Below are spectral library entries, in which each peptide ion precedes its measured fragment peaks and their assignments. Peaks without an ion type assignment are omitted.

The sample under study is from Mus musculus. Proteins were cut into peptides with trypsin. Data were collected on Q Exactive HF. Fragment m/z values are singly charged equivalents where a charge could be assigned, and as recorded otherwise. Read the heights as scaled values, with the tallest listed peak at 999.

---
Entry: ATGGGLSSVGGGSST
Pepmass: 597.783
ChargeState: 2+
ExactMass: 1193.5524
mzs: [102.056, 120.066, 145.098, 155.082, 172.072, 173.093, 189.088, 207.098, 212.104, 216.098, 226.119, 244.130, 285.157, 287.136, 344.157, 429.247, 439.231, 447.185, 457.242, 465.195, 526.264, 544.273, 564.264, 613.296, 712.365, 970.462]
intensities: [243, 999, 442, 174, 82, 511, 788, 722, 274, 76, 83, 146, 119, 133, 134, 196, 399, 127, 171, 281, 146, 86, 84, 74, 148, 75]
ann: ["y1-H2O", "y1", "a2", "b2-H2O", "internal-GGG", "b2", "y2-H2O", "y2", "b3-H2O", "internal-TGG", "internal-SVG-H2O", "internal-SVG", "internal-GGGL", "b4", "b5", "a6", "b6-H2O", "y6-H2O", "b6", "y6", "b7-H2O", "b7", "y7", "b8-H2O", "b9-H2O", "b13-H2O"]
Confidence in the match: high

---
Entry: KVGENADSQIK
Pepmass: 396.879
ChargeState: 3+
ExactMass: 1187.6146
mzs: [101.072, 101.108, 102.056, 129.103, 130.087, 147.113, 199.108, 228.171, 242.186, 260.197, 283.104, 301.114, 313.115, 329.182, 331.125, 370.246, 371.229, 372.151, 388.256, 400.183, 414.235, 475.288, 511.252, 528.279, 572.305, 590.315, 599.316, 661.354]
intensities: [119, 22, 92, 999, 234, 330, 18, 48, 41, 143, 50, 100, 48, 40, 71, 22, 65, 36, 24, 19, 77, 326, 128, 142, 37, 275, 21, 36]
ann: ["imm(Q)", "a1", "imm(E)", "y1-H2O", "y1-NH3", "y1", "b4-NH3 2+", "b2", "y2-H2O", "y2", "internal-GEN-H2O", "internal-GEN", "internal-DSQ-H2O", "internal-SQI", "internal-DSQ", "y3-H2O", "y3-NH3", "internal-GENA", "y3", "internal-VGEN", "b4", "y4", "b5-NH3", "b5", "y5-H2O", "y5", "b6", "y6"]
Confidence in the match: high